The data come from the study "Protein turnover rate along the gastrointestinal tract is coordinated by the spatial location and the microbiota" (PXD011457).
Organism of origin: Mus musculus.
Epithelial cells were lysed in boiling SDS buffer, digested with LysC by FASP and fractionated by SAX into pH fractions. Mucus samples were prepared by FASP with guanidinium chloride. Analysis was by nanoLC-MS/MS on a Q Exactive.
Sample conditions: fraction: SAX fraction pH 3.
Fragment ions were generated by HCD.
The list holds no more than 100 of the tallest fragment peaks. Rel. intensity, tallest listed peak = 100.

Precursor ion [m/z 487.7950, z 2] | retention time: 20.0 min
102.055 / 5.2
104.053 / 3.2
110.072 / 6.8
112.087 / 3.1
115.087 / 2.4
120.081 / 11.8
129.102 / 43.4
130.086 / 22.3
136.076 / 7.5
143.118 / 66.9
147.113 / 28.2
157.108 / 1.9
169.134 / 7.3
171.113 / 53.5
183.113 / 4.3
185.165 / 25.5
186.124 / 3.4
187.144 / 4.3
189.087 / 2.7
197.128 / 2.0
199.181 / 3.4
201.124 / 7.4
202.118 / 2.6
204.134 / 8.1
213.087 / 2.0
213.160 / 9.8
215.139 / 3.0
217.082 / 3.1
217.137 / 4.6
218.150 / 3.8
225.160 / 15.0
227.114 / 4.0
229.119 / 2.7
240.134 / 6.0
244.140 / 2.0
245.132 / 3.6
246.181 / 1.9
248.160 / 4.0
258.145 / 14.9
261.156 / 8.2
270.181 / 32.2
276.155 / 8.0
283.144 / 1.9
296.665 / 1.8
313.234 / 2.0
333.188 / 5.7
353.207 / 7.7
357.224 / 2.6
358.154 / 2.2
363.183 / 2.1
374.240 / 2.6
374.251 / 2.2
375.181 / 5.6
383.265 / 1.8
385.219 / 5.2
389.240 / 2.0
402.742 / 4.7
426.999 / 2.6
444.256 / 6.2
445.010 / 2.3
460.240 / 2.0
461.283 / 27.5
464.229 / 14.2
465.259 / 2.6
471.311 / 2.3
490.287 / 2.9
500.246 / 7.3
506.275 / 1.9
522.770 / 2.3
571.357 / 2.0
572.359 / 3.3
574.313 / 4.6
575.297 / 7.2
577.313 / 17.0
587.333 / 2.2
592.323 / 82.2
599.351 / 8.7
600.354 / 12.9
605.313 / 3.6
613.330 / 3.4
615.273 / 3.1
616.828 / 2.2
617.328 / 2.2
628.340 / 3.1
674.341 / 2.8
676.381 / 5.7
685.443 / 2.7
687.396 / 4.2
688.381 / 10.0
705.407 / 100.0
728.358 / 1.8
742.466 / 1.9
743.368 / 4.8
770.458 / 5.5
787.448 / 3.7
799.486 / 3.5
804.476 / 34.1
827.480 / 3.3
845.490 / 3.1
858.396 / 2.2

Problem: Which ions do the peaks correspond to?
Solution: 147.113 y1, 218.150 y2, 374.251 y3, 461.283 y4, 592.323 y5, 296.665 y5 2+, 705.407 y6, 353.207 y6 2+, 804.476 y7, 402.742 y7 2+, 171.113 b2, 270.181 b3, 383.265 b4, 129.102 y1-H2O, 130.086 y1-NH3, 201.124 y2-NH3, 357.224 y3-NH3, 444.256 y4-NH3, 574.313 y5-H2O, 575.297 y5-NH3, 687.396 y6-H2O, 688.381 y6-NH3, 787.448 y7-NH3, 143.118 a2, 185.165 LV-CO internal, 213.160 LV internal, 217.137 LM-CO internal, 244.140 SR internal, 245.132 LM internal, 375.181 MSR internal, 104.053 imm. M, 112.087 imm. R-NH3

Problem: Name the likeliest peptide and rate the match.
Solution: GLVLMSRAK (near certain)

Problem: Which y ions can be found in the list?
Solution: y1, y2, y3, y4, y5, y6 and y7.

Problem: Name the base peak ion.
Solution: m/z 705.407, ion y6, the last 6 residues (LMSRAK), charge 1+.

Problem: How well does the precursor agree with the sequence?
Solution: theoretical_mz=487.7944; error=+1.2 ppm.

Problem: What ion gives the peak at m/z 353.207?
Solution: The ion y6 2+ gives the peak at m/z 353.207; it corresponds to the last 6 residues (LMSRAK), charge 2+.